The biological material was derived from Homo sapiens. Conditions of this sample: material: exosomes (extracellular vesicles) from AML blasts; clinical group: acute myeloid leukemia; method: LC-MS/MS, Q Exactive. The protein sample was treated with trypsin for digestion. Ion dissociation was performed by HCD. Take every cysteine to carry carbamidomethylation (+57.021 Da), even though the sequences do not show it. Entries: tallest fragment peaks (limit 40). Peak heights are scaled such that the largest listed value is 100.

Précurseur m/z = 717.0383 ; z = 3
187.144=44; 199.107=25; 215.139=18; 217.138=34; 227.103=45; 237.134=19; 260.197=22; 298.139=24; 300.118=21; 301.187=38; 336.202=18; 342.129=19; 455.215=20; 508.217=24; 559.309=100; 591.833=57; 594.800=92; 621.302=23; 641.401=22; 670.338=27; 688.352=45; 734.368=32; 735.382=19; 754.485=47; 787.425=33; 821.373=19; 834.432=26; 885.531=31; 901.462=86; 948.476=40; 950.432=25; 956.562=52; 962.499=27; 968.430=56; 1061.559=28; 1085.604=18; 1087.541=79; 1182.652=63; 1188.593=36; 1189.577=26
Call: TIKEYAQNIWNVEPSDLK with an M+1 precursor (prob. 90%)
Modifications: none
Elemental formula: C97H150N24O31
Backbone bonds with an ion: 9 of 17
From protein: Glycogen phosphorylase, liver form (PYGL, P06737)
Protein's organism: Homo sapiens
Assignments: {"y2": 260.197, "y5": 559.309, "y6": 688.352, "y7": 787.425, "y8": 901.462, "y9": 1087.541, "b2": 215.139, "b7": 834.432, "b8": 948.476, "b9": 1061.559, "y6-H2O": 670.338, "a2": 187.144, "internal PSD": 300.118}